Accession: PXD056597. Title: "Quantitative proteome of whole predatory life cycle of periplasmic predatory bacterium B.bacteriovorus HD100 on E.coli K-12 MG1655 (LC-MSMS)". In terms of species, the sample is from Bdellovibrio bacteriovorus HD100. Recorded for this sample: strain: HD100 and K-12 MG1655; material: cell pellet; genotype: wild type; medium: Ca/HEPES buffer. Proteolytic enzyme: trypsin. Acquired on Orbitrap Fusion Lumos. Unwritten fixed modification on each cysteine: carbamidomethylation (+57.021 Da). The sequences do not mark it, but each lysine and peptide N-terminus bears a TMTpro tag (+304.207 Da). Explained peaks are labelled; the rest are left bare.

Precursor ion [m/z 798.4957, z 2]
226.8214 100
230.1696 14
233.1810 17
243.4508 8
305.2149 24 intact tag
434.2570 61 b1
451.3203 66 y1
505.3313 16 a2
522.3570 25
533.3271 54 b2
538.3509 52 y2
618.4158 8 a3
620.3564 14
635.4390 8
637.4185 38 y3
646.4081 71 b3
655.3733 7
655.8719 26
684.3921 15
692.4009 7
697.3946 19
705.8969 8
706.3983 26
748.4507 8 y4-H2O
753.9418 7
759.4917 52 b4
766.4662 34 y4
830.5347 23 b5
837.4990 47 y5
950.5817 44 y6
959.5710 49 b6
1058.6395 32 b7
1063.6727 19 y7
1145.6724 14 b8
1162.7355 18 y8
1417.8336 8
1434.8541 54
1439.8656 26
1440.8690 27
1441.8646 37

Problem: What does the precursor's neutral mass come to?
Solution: 1594.977 Da, i.e. (m/z − 1.00728) × 2.

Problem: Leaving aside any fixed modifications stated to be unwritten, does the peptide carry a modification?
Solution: No, there is none to report.

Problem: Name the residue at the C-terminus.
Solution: Lysine (K).

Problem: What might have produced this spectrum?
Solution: {"EVILAEVSK": 0.99}

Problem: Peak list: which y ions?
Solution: y1, y2, y3, y4, y5, y6, y7 and y8.

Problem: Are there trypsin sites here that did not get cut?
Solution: None were missed.